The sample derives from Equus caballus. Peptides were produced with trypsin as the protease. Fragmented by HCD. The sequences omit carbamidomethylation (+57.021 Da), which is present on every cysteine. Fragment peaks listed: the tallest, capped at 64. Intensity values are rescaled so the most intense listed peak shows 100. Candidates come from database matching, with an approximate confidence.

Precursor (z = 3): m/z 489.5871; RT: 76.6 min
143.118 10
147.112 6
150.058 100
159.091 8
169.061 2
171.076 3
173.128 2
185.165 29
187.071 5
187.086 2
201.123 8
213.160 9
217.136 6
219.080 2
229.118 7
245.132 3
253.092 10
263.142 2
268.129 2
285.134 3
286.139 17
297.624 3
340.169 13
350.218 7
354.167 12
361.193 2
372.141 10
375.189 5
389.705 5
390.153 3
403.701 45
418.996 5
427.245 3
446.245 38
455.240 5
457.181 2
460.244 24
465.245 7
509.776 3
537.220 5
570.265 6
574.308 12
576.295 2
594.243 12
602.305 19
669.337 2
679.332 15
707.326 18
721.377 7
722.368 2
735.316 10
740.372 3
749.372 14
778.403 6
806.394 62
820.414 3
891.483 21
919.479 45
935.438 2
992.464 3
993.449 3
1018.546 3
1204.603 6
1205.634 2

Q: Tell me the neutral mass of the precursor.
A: First m/z − 1.00728, then × 3: 1465.739 Da.

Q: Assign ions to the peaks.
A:
- y1, 150.058
- y2, 263.142
- b2, 213.160
- b3, 350.218
- b4, 465.245
- b5, 602.305
- b6, 749.372
- b6++, 375.189
- b7, 806.394
- b7++, 403.701
- b8, 919.479
- b8++, 460.244
- b9, 1018.546
- b9++, 509.776
- b11, 1204.603
- y2-H2O, 245.132
- a2, 185.165
- a5, 574.308
- a6, 721.377
- a7, 778.403
- a8, 891.483
- int EG-H2O, 169.061
- int EG, 187.071
- int VE-CO, 201.123
- int VE, 229.118
- int HD, 253.092
- int VEG-H2O, 268.129
- int HF, 285.134
- int VEG, 286.139
- int HDH, 390.153
- int HFGI, 455.240
- int DHFG, 457.181
- int HDHF, 537.220

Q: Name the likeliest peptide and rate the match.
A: VIHDHFGIVEGLM
Probability: 0.99
Other candidates: nothing close

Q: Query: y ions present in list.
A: y1 and y2.